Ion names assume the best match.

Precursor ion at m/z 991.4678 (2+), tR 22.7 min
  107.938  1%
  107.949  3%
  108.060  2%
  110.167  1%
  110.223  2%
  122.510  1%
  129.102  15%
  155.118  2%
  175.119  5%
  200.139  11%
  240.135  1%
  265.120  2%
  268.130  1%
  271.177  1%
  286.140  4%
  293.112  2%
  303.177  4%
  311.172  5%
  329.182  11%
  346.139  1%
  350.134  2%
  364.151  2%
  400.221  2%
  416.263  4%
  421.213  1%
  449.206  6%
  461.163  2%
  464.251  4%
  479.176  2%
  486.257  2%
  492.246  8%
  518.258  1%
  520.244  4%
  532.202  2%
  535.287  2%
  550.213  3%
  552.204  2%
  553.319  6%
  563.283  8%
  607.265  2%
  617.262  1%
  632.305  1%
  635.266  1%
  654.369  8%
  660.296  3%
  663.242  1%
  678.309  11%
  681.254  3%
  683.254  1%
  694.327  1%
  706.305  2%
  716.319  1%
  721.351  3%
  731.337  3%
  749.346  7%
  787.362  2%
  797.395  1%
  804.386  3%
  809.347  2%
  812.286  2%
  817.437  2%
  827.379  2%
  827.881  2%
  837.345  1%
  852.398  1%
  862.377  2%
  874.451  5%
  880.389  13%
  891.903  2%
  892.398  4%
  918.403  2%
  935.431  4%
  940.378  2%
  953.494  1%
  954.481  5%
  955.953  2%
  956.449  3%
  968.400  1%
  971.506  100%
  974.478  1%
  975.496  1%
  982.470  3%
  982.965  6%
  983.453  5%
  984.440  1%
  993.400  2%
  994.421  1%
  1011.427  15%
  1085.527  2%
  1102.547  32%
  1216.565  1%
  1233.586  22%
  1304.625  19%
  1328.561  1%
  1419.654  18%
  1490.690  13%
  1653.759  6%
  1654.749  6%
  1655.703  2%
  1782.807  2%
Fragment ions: y1 +R at 175.12; y2 +Q at 303.18; y3 +L at 416.26; y4 +H at 553.32; y5 +T at 654.37; y6 +Y at 817.44; y7 +G at 874.45; y8 +P at 971.51; y8(2+) at 486.26; y9 +M at 1102.55; y10 +M at 1233.59; y11 +A at 1304.63; y12 +D at 1419.65; y13 +A at 1490.69; y14 +Y at 1653.76; y14(2+) at 827.38; y15 +E at 1782.81; y15(2+) at 891.90; y16(2+) +K at 955.95; b2 +AK at 200.14; b3 +E at 329.18; b4 +Y at 492.25; b5 +A at 563.28; b6 +D at 678.31; b7 +A at 749.35; b8 +M at 880.39; b9 +M at 1011.43; b12 +PGY at 1328.56; y8-18 at 953.49; y8-17 at 954.48; y9-17 at 1085.53; y10-17 at 1216.57; b3-18 at 311.17; b6-18 at 660.30; b7-18 at 731.34; b8-18 at 862.38; b13-18(2+) at 706.31; a4 at 464.25; a5 at 535.29; a7 at 721.35; a8 at 852.40; p-18(2+) at 982.47; int(YT) at 265.12; int(EY) at 293.11; int(EYA-18) at 346.14; int(YAD) at 350.13; int(EYA) at 364.15; int(EYAD) at 479.18; y14(2+) M+1 at 827.88; y15(2+) M+1 at 892.40; y16(2+) M+1 at 956.45; p-18(2+) M+1 at 982.97; y14 M+1 at 1654.75
Suggested sequence: AKEYADAMMPGYTHLQR
Certainty: 0.99
PTMs: none
Formula: C86H132N24O26S2
Precursor mass error: +1.2 ppm
Share of listed intensity explained: 79%
Bond coverage: 16 of 16
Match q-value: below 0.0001
Taxon: Akkermansia muciniphila
Residues the ladder does not order: none

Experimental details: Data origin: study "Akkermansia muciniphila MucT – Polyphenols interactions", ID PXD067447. The sample originates from Akkermansia muciniphila ATCC BAA-835. Recorded for this sample: strain: MucT (ATCC BAA-835); material: cells; medium: basal medium; treatment: vehicle control; time: 21 h. For digestion, trypsin was used. The measurements used Orbitrap Exploris 480 as the mass spectrometer and HCD for fragmentation.